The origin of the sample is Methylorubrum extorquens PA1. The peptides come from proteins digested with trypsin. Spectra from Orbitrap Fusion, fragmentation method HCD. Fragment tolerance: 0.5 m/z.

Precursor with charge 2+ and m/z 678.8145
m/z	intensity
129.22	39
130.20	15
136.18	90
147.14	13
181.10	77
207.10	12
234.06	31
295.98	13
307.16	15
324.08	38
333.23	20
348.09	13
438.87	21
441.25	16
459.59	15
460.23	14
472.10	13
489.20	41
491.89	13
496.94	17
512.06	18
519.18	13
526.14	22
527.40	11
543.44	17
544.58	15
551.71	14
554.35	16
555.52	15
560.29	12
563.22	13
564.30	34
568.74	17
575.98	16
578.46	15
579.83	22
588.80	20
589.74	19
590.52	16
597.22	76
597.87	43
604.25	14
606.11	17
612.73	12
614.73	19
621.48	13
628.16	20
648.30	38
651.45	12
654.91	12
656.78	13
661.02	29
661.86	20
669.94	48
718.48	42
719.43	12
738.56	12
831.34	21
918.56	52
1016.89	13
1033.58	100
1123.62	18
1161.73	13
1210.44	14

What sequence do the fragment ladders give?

Since the precursor at m/z 678.8145 has charge 2+, its neutral mass is 1355.614 Da.

The y series is read from the C-terminus and starts from water plus a proton (19.018):
y1 147.14: +128.12 = K/Q
y2 234.06: +86.92 = S
y3 333.23: +99.17 = V
y4 489.20: +155.97 = R
y5 604.25: +115.05 = D
y6 718.48: +114.23 = N
y7 831.34: +112.86 = L/I
y8 918.56: +87.22 = S
y9 1033.58: +115.02 = D
End of the y ladder to MH+: 323.04 = a gap that fits C(+57.02) + Y, or H + W (order open)

For the b series, read from the N-terminus and start from a proton (1.007):
b2 324.08: +323.07 = a gap that fits C(+57.02) + Y, or H + W (order open)
b3 438.87: +114.79 = D
b4 526.14: +87.27 = S
b(n) 1123.62: +597.48 = a gap, left open
b(n) 1210.44: +86.82 = S
Beyond the last b ion, up to the whole peptide (MH+, less water): 128.17 = K/Q

So far the sequence reads [gap 323.07]DSLNDRVS(K/Q), with masses in place of the unread parts. L stands for leucine or isoleucine, which have the same mass.

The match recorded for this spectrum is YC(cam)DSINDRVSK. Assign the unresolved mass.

YC(cam) accounts for the 323.07 gap (calc. 323.094).
Calculated mass 1355.614 Da; observed 1355.614 Da.

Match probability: 99%
Interpreted peaks: 129.22 y1-H2O; 147.14 y1; 234.06 y2; 295.98 a2; 324.08 b2; 333.23 y3; 438.87 b3; 489.20 y4; 526.14 b4; 597.22 y10^2; 604.25 y5; 669.94 parent-H2O^2; 718.48 y6; 719.43 y6 13C; 831.34 y7; 918.56 y8; 1033.58 y9; 1123.62 b9; 1210.44 b10